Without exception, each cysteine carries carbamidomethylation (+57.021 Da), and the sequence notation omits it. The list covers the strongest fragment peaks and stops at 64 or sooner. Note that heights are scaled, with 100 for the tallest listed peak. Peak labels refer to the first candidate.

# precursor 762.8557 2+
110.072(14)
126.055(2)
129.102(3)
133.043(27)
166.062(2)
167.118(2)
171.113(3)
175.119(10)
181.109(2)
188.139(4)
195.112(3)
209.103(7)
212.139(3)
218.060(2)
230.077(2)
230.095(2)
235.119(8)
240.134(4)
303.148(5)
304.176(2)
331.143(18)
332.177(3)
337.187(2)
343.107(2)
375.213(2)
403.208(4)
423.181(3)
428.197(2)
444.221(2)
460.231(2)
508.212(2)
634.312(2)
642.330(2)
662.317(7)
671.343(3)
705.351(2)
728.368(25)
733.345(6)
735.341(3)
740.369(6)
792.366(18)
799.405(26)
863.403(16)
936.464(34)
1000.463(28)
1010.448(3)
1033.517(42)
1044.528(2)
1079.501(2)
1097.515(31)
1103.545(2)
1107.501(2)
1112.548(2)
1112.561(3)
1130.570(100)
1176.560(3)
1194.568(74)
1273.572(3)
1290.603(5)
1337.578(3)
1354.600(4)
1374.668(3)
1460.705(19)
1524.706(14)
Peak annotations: 110.072 [H immonium], 133.043 [C(cam) immonium], 171.113 [b2], 175.119 [y1], 303.148 [a3], 331.143 [b3], 403.208 [int. PPHA], 428.197 [b4], 444.221 [y4-CH4SO], 460.231 [int. PPHAG], 671.343 [y7-CH4SO], 705.351 [a7], 728.368 [y8-CH4SO], 733.345 [b7], 735.341 [y7], 792.366 [y8], 799.405 [y9-CH4SO], 863.403 [y9], 936.464 [y10-CH4SO], 1000.463 [y10], 1033.517 [y11-CH4SO], 1079.501 [y11-H2O], 1097.515 [y11], 1130.570 [y12-CH4SO], 1176.560 [y12-H2O], 1194.568 [y12], 1290.603 [y13-CH4SO], 1337.578 [y13-NH3], 1354.600 [y13], 1524.706 [precursor]
Peptide: LGCPPHAGGGIGM[+15.9949]ER [firm]
Modifications: oxidation on M13; Elemental formula: C62H101N21O20S2; Backbone bonds with an ion: 8 of 14; Precursor neutral mass: 1523.697 Da; Order not fixed by the main ion series: L1-G2, G9-E14

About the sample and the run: The study's record names Spodoptera frugiperda and Trichoplusia ni. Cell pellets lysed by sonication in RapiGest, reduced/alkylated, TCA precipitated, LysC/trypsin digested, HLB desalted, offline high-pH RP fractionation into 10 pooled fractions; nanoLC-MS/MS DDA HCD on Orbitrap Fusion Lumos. Sample conditions: strain: Sf21; material: cells; extract: tryptic peptides, high pH reversed-phase prefractionated; method: MaxQuant Andromeda peak list, HCD FTMS. The proteins had been digested by trypsin. Processing: isotope clusters collapsed and converted to charge 1; other peaks left as measured.